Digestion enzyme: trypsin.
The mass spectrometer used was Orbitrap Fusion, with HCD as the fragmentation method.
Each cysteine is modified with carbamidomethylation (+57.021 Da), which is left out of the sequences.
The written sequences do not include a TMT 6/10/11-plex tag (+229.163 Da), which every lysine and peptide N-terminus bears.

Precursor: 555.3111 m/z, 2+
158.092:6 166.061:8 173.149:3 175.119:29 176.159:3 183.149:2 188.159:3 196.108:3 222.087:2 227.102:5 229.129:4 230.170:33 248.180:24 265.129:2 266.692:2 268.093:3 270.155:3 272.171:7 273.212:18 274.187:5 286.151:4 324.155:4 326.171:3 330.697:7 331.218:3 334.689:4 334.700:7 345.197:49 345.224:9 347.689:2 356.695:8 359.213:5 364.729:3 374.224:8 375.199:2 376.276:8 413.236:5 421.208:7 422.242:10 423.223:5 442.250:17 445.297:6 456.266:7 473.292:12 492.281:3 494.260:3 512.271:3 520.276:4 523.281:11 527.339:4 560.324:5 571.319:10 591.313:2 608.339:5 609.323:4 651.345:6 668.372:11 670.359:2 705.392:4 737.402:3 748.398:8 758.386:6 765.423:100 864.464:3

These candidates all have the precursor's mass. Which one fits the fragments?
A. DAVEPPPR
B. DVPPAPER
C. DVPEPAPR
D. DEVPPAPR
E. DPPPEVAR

E, that is, DPPPEVAR.

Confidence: 99%
Ions assigned: y1-NH3 158.092, y1 175.119, internal-PE 227.102, y2-NH3 229.129, cleaved tag 230.170, internal-PPE 324.155, internal-PEV 326.171, y6^2+ 334.689, b1 345.197, y3 345.224, internal-PPPE 421.208, internal-PPEV 423.223, b2 442.250, internal-PPEVA 494.260, internal-PPPEV 520.276, y5 571.319, internal-PPPEVA 591.313, y6-NH3 651.345, y6 668.372, y7-NH3 748.398, y7 765.423, b6 864.464